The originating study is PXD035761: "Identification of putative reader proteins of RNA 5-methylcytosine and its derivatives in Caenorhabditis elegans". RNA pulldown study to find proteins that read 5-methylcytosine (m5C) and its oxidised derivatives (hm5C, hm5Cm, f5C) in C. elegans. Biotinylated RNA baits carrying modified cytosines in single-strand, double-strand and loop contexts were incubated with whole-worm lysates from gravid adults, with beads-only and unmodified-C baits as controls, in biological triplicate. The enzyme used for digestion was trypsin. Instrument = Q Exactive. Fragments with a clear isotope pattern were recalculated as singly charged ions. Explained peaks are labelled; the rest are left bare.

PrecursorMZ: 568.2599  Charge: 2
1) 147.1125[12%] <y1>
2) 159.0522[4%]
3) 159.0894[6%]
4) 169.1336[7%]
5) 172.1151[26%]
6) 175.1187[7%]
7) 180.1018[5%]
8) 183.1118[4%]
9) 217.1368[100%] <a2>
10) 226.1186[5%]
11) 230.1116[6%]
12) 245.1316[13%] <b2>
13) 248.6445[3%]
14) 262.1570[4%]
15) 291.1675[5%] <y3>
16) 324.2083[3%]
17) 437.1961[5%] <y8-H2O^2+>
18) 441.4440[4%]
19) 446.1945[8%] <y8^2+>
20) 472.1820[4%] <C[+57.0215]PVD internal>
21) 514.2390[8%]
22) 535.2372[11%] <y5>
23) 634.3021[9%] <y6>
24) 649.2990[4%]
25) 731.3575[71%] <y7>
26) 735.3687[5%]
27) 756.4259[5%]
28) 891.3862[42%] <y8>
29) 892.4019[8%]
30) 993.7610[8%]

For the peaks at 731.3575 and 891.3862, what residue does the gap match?
They sit 160.0287 apart, and that matches cysteine (C) with carbamidomethylation (residue mass 160.0306).

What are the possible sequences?
MIC[+57.0215]PVDESGK
Posterior probability: 99%
Other candidates: none close

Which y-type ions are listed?
y1, y3, y5, y6, y7 and y8.